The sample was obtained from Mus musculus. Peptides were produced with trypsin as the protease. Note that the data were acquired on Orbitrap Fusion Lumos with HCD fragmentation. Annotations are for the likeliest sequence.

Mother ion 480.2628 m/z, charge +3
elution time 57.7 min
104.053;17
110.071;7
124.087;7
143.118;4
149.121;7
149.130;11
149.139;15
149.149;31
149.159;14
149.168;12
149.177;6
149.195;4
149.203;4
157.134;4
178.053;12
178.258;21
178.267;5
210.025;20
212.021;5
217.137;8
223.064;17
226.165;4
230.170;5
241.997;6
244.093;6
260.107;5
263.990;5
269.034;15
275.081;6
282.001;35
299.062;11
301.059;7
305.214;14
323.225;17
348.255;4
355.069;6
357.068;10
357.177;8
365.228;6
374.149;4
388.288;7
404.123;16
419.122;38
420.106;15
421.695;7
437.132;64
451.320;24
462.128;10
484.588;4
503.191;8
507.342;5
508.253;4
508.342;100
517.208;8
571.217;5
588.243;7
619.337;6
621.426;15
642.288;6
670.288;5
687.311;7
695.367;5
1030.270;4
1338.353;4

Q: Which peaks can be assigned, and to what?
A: 451.320 (y1), 226.165 (y1²⁺), 508.342 (y2), 621.426 (y3), 260.107 (b2), 374.149 (b3), 503.191 (b4), 687.311 (b6), 670.288 (b6-NH3), 357.177 (internal NEL), 404.123 (internal C[Carbamidomethyl]NE), 517.208 (internal C[Carbamidomethyl]NEL), 104.053 (imm M), 305.214 (whole tag)

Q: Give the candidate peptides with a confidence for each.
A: VC[Carbamidomethyl]NELAMLGK[TMTpro]
Reliability: confident, 99%

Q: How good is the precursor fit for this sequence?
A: The m/z should be 480.2621 in theory, so the error is +1.5 ppm.